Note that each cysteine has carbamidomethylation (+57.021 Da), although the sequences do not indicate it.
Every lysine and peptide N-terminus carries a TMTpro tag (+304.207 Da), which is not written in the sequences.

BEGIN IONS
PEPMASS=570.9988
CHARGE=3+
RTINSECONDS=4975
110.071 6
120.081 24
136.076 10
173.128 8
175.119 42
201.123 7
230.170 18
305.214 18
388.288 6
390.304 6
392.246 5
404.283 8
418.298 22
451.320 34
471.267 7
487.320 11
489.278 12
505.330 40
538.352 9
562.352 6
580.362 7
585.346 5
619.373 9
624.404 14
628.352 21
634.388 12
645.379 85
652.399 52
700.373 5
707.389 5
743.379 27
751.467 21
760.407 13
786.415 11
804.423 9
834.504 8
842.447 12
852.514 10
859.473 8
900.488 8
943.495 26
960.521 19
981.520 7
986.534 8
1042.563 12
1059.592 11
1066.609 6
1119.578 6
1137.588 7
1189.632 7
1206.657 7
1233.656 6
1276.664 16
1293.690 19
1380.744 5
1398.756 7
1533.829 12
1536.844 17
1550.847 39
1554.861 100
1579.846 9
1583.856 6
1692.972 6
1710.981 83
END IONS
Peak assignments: y1 +R (175.119) | y5 (645.379) | y6 +D (760.407) | y7 +V (859.473) | y8 +T (960.521) | y9 +V (1059.592) | y10 +F (1206.657) | y11 +S (1293.690) | b1 +L (418.298) | b2 +S (505.330) | b3 +F (652.399) | b4 +V (751.467) | b5 +T (852.514) | b7 +VD (1066.609) | y5-17 (628.352) | y6-17 (743.379) | y7-17 (842.447) | y8-17 (943.495) | y9-17 (1042.563) | y10-17 (1189.632) | y11-17 (1276.664) | b2-18 (487.320) | b3-18 (634.388) | b5-18 (834.504) | a1 (390.304) | a3 (624.404) | precursor (1710.981) | internal VT-28 (173.128) | internal VT (201.123) | internal SNLR (471.267) | immonium F (120.081) | whole tag (305.214)
Assignment: LSFVTVDSNLRR (almost certain, 99%)
Modifications: only the fixed ones | Calculated monoisotopic mass: 1709.9749 Da | Cleavages seen: 8 of 11 | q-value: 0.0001 | Neutral mass: 1709.975 Da

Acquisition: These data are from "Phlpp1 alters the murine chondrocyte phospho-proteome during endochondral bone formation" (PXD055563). This one is from Mus musculus. Sample details: material: chondrocytes; extract: total protein (unenriched); fraction: 04. Digest: trypsin. These spectra were measured on Orbitrap Fusion Lumos.